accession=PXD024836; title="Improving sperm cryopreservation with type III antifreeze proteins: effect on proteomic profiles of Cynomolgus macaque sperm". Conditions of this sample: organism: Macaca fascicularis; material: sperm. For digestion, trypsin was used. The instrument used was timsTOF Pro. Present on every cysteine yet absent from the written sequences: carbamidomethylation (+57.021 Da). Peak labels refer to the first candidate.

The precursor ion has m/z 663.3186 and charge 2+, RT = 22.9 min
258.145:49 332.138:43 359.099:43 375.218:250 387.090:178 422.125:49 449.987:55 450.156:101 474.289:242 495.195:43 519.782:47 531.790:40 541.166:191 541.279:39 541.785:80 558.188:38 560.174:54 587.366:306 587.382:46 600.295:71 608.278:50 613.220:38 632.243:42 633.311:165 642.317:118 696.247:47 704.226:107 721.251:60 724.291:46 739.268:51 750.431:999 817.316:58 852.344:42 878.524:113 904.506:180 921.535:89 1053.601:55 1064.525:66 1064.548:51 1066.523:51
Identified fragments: 375.218 = y3 +VEK | 474.289 = y4 +V | 587.382 = y5 +I | 750.431 = y6 +Y | 921.535 = y7 +K(carb) | 541.279 = y8^2 +C | 739.268 = b5 | 852.344 = b6 +I | 258.145 = y2-18 | 904.506 = y7-17 | 1064.548 = y8-17 | 387.090 = b3-18 | 558.188 = b4-18 | 721.251 = b5-18 | 332.138 = CK(carb) internal | 495.195 = CK(carb)Y internal | 608.278 = CK(carb)YI internal
Candidates:
- EDCK(carb)YIVVEK, 0.75
- (carb)-EDCKYIVVEK, 0.10
These differ only in where the modification sits.